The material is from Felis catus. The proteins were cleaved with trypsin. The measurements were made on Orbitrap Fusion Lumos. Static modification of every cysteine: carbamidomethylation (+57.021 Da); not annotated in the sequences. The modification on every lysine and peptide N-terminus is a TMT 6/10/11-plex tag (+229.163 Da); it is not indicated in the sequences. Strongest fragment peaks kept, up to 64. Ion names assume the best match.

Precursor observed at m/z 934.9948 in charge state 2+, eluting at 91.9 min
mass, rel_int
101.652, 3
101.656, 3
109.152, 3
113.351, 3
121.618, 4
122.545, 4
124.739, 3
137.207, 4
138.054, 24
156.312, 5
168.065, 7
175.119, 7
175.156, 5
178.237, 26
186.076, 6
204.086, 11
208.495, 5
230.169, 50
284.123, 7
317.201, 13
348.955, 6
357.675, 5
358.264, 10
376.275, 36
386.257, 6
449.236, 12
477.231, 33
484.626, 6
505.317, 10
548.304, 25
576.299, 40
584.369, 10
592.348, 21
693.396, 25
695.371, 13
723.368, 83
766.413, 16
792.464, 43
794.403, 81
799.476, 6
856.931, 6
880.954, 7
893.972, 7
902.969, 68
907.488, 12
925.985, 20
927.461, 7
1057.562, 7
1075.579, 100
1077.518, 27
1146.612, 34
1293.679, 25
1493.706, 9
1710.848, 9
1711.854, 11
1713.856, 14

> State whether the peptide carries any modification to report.
No.

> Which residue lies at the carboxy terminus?
Lysine, written K.

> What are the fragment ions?
376.275 (y1), 505.317 (y2), 592.348 (y3), 693.396 (y4), 792.464 (y5), 907.488 (y6), 1075.579 (y8), 1146.612 (y9), 1293.679 (y10), 317.201 (b1), 477.231 (b2), 576.299 (b3), 723.368 (b4), 794.403 (b5), 1077.518 (b8), 1493.706 (b12), 358.264 (y1-18), 1057.562 (y8-18), 449.236 (a2), 548.304 (a3), 695.371 (a4), 766.413 (a5), 925.985 (parent-18(2+)), 284.123 (internal PAD), 230.169 (tag ion)

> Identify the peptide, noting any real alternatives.
SCVFAPADVTSEK
How sure: 0.99

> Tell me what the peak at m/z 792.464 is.
m/z: 792.464 | Ion: y5 | Description: the last 5 residues (VTSEK), charge 1+